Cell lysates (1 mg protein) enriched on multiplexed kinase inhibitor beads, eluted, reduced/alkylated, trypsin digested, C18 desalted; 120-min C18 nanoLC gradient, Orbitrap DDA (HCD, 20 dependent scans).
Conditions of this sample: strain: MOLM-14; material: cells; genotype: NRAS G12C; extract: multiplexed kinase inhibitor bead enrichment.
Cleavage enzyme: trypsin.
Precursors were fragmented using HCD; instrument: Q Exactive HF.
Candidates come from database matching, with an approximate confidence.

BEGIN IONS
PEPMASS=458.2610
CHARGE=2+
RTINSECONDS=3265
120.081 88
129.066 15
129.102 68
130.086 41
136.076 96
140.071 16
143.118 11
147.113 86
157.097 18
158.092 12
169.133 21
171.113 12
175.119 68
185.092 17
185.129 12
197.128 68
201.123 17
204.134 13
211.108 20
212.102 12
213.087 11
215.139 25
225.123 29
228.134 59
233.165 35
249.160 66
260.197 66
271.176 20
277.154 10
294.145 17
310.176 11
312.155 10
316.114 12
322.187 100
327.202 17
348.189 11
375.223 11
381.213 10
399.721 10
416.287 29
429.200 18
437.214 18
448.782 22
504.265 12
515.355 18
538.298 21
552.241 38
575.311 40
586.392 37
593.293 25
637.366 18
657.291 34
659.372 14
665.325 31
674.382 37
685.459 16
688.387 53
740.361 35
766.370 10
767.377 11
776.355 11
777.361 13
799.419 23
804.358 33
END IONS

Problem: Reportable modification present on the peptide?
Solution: No, none to report.

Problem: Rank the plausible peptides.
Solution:
#1 VQLAEDLK 0.99

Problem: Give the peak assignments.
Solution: 147.113 y1; 260.197 y2; 375.223 y3; 504.265 y4; 688.387 y6; 228.134 b2; 129.102 y1-H2O; 130.086 y1-NH3; 799.419 y7-NH3; 399.721 y7-H2O++; 211.108 b2-NH3; 316.114 int AED; 429.200 int LAED

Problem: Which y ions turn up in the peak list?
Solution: y1, y2, y3, y4 and y6.

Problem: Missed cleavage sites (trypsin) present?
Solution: No.